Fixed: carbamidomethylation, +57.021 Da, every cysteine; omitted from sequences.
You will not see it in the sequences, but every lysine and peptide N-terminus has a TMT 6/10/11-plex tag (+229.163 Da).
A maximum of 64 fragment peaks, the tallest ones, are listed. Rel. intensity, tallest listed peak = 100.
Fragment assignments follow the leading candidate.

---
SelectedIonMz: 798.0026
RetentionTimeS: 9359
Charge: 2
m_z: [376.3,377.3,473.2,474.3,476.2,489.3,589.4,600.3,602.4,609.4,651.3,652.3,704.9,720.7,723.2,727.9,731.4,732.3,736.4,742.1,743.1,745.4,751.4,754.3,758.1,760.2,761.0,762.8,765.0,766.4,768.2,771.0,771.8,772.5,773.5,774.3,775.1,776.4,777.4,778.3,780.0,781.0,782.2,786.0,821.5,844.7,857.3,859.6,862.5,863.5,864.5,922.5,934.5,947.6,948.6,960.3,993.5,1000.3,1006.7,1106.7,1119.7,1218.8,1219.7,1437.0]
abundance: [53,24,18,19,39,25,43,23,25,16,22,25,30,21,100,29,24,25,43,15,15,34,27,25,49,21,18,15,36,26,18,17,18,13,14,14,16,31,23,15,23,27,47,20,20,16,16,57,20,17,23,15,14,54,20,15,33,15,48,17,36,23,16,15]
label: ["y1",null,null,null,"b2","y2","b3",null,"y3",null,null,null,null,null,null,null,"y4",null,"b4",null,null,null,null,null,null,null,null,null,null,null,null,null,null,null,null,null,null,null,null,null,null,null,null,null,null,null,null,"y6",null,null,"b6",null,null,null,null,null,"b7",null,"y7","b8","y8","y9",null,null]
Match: FVLFGAEILK
How sure: 0.99
PTMs: only the fixed ones; Backbone bonds with an ion: 8 of 9; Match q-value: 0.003; Protein: Transaldolase (TALDO1, P37837); Position in protein: 88-97; Observed mass: 1593.991 Da; Specificity: one end was not made by the enzyme

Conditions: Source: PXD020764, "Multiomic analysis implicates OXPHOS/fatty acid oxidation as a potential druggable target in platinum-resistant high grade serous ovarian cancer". Taxon: Homo sapiens. Conditions of this sample: material: cells; health: high grade serous ovarian cancer; extract: acetyl-lysine peptide enrichment (acetylome); multiplexed conditions: cell line pairs (platinum-sensitive and resistant), carboplatin 8 h, 24 h or vehicle, plus bridge channel. Digest: trypsin. Acquired on Orbitrap Fusion with CID. Fragments were measured at unit resolution, so match them within 0.5 m/z.